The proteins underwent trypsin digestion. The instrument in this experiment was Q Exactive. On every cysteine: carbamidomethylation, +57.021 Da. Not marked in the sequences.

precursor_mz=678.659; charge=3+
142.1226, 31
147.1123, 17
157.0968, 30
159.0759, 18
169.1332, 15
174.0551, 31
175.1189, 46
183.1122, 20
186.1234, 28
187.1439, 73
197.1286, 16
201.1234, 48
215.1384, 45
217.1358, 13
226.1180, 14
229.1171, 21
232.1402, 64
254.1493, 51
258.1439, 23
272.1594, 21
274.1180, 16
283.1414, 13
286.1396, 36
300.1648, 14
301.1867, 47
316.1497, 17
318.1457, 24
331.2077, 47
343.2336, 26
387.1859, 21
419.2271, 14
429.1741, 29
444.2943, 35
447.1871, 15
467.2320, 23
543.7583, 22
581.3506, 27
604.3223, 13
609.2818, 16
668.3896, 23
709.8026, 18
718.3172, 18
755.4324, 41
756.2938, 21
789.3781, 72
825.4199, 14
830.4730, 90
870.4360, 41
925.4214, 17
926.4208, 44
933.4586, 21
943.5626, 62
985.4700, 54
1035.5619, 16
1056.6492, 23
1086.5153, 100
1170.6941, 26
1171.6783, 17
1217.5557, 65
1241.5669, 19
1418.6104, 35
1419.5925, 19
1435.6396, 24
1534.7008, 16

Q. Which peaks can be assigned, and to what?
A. 175.1189 [y1], 232.1402 [y2], 331.2077 [y3], 444.2943 [y4], 581.3506 [y5], 668.3896 [y6], 870.4360 [y8], 985.4700 [y9], 1086.5153 [y10], 543.7583 [y10^2], 1217.5557 [y11], 609.2818 [y11^2], 1435.6396 [y12], 718.3172 [y12^2], 1534.7008 [y13], 215.1384 [b2], 272.1594 [b3], 1418.6104 [y12-NH3], 709.8026 [y12-NH3^2], 197.1286 [b2-H2O], 254.1493 [b3-H2O], 187.1439 [a2], 157.0968 [int. GV], 159.0759 [int. TG], 201.1234 [int. VE-CO], 229.1171 [int. VE], 258.1439 [int. TGV], 286.1396 [int. GVE], 318.1457 [int. VW[+31.9898]], 387.1859 [int. TGVE], 429.1741 [int. EVW[+31.9898]-H2O], 447.1871 [int. EVW[+31.9898]]

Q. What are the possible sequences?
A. ITGVEVW[+31.9898]MTDDSSHLVGR (90%)

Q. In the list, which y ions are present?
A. y1, y2, y3, y4, y5, y6, y8, y9, y10, y11, y12 and y13.